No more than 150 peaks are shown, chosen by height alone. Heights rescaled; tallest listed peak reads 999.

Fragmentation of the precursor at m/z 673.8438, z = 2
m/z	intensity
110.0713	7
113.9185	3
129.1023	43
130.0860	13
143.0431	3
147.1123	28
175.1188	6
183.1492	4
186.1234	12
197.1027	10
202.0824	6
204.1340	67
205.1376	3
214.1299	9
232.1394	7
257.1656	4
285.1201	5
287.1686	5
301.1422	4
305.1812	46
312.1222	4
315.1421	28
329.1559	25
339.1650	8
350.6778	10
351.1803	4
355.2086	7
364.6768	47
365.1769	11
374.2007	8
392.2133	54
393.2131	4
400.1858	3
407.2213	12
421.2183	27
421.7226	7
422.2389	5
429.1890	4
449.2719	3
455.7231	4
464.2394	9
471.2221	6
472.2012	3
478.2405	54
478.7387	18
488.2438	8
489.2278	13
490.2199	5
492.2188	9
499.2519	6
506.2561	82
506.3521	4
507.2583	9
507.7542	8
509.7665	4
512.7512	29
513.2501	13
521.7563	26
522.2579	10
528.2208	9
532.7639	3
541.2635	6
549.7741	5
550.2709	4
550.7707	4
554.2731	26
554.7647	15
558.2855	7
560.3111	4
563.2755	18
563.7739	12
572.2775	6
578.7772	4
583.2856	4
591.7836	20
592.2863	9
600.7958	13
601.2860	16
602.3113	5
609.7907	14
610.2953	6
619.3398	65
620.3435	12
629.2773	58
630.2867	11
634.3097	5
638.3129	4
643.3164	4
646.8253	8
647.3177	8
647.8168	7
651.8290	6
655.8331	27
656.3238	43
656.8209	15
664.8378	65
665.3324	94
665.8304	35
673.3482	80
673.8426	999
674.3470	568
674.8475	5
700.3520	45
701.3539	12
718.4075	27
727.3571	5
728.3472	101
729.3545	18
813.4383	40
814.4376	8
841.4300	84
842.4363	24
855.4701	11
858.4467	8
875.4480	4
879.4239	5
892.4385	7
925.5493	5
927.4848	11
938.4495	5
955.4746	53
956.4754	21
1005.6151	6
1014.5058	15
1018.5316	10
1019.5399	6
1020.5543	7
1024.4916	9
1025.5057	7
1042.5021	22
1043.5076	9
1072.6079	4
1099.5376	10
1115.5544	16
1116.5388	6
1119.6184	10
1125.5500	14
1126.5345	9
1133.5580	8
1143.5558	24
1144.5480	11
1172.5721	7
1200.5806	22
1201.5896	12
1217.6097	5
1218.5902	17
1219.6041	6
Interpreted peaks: 147.1123 is y1 | 204.1340 is y2 | 305.1812 is y3 | 392.2133 is y4 | 506.2561 is y5 | 619.3398 is y6 | 718.4075 is y7 | 855.4701 is y8 | 1018.5316 is y9 | 509.7665 is y9++ | 1133.5580 is y10 | 214.1299 is b2 | 329.1559 is b3 | 492.2188 is b4 | 629.2773 is b5 | 728.3472 is b6 | 364.6768 is b6++ | 841.4300 is b7 | 421.2183 is b7++ | 955.4746 is b8 | 478.2405 is b8++ | 1042.5021 is b9 | 521.7563 is b9++ | 1143.5558 is b10 | 572.2775 is b10++ | 1200.5806 is b11 | 600.7958 is b11++ | 129.1023 is y1-H2O | 130.0860 is y1-NH3 | 186.1234 is y2-H2O | 287.1686 is y3-H2O | 374.2007 is y4-H2O | 488.2438 is y5-H2O | 489.2278 is y5-NH3 | 602.3113 is y6-NH3 | 1115.5544 is y10-H2O | 1116.5388 is y10-NH3 | 197.1027 is b2-NH3 | 938.4495 is b8-NH3 | 1024.4916 is b9-H2O | 512.7512 is b9-H2O++ | 1125.5500 is b10-H2O | 1126.5345 is b10-NH3 | 563.2755 is b10-H2O++ | 591.7836 is b11-H2O++ | 601.2860 is a5 | 700.3520 is a6 | 813.4383 is a7 | 1014.5058 is a9 | 1172.5721 is a11 | 664.8378 is precursor-H2O++ | 665.3324 is precursor-NH3++ | 673.8426 is precursor++ | 202.0824 is int NS | 110.0713 is H immonium | 205.1376 is y2 iso1 | 365.1769 is b6++ iso1 | 393.2131 is y4 iso1 | 421.7226 is b7++ iso1 | 478.7387 is b8++ iso1 | 507.2583 is y5 iso1 | 513.2501 is b9-H2O++ iso1 | 522.2579 is b9++ iso1 | 563.7739 is b10-H2O++ iso1 | 592.2863 is b11-H2O++ iso1 | 620.3435 is y6 iso1 | 665.8304 is precursor-NH3++ iso1 | 674.3470 is precursor++ iso1 | 674.8475 is precursor++ iso2 | 701.3539 is a6 iso1 | 729.3545 is b6 iso1 | 814.4376 is a7 iso1 | 842.4363 is b7 iso1 | 956.4754 is b8 iso1 | 1019.5399 is y9 iso1 | 1043.5076 is b9 iso1 | 1201.5896 is b11 iso1
Call: GRDYHVINSTGK
Estimated probability: 99%
Alternatives: none
Molecular formula: C57H91N19O19
Calculated monoisotopic mass: 1345.6739 Da
Precursor error: -0.6 ppm
Observed mass: 1345.673 Da
Stretches of unproven order: G1-R2

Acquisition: The material is from Akkermansia muciniphila ATCC BAA-835. The sample: strain: MucT (ATCC BAA-835); material: cells; medium: basal medium; treatment: vehicle control; time: 21 h. Enzyme used for proteolysis: trypsin. MS/MS on Orbitrap Exploris 480, fragmentation by HCD.